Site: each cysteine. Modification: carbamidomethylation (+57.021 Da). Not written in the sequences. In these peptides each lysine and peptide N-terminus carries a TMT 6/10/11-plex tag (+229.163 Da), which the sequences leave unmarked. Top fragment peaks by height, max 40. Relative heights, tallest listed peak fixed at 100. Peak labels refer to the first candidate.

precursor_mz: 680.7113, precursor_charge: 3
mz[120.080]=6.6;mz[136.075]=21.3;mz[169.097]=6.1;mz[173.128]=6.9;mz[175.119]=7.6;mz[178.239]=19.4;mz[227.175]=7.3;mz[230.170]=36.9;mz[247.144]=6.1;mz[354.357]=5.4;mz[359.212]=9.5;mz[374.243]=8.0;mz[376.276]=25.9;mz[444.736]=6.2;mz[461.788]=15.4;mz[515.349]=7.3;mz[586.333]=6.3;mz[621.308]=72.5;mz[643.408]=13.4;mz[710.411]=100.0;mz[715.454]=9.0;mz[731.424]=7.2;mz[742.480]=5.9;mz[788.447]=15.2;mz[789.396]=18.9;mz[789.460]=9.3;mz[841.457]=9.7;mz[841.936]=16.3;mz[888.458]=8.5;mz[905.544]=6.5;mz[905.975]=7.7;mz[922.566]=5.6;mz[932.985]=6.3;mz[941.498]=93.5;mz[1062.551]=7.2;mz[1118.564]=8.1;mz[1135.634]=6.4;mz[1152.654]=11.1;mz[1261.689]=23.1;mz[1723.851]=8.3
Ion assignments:
F immonium 120.080
Y immonium 136.075
PA internal 169.097
cleaved tag 230.170
b1 359.212
y1 376.276
y5 2+ 461.788
y2-NH3 515.349
b3 621.308
y3-NH3 643.408
y10 2+ 710.411
y4-NH3 742.480
b5 789.396
y12 2+ 841.457
b6 888.458
y5-NH3 905.544
y5 922.566
b8 1118.564
y7-NH3 1135.634
y7 1152.654
Leading candidate: EFDPAVTEYVQRK
Reliability: 0.99
Chemical formula: C87[13C]8H148N20[15N]2O27 | Explained intensity: 59% | From protein: Fructose-1,6-bisphosphatase 1 (FBP1, A0ABI7WF20) | Organism: Felis catus

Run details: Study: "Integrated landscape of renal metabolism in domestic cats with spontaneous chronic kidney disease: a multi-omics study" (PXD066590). Biological source: Felis catus. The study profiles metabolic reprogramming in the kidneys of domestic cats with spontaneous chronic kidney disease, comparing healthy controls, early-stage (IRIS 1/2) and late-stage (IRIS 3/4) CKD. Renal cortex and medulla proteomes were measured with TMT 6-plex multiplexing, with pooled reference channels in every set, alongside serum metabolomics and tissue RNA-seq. Sample conditions: material: kidney medulla. Peptides were produced with trypsin as the protease. Instrument | Orbitrap Fusion Lumos.